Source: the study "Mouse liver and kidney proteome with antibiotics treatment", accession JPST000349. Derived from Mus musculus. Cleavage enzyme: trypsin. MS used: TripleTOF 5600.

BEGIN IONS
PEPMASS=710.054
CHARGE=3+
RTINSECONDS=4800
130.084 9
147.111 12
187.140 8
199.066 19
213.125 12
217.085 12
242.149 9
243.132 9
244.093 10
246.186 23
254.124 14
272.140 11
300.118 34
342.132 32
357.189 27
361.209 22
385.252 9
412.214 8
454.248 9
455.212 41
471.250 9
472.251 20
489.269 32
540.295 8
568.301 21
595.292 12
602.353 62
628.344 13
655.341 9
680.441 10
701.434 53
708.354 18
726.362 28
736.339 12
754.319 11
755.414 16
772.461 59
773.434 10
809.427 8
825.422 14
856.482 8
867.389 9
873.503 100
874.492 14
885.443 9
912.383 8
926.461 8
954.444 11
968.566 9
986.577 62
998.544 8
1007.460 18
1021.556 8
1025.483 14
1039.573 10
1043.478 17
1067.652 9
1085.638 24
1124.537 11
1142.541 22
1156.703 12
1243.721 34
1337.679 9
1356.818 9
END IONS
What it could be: {"DTTPDELLSAVLTAVLQDVK": "99%"}
Formula: C93H158N22O34 | Calculated monoisotopic mass: 2127.1311 Da | Organism: Mus musculus | Order taken from the database: D1-T2, T3-L7, A14-V15, D18-V19
Assigned peaks: 147.11: y1, 217.09: b2, 242.15: internal LQ, 243.13: internal EL, 244.09: internal QD, 300.12: b3-H2O, 342.13: internal PDE, 361.21: y3, 455.21: internal PDEL, 471.25: y4-H2O, 489.27: y4, 568.30: internal PDELL, 602.35: y5, 754.32: b7-H2O, 772.46: y7, 856.48: y8-NH3, 873.50: y8, 954.44: b9-H2O, 968.57: y9-H2O, 986.58: y9, 998.54: y19-NH3²⁺, 1025.48: b10-H2O, 1043.48: b10, 1067.65: y10-H2O, 1085.64: y10, 1124.54: b11-H2O, 1142.54: b11, 1156.70: y11, 1243.72: y12, 1356.82: y13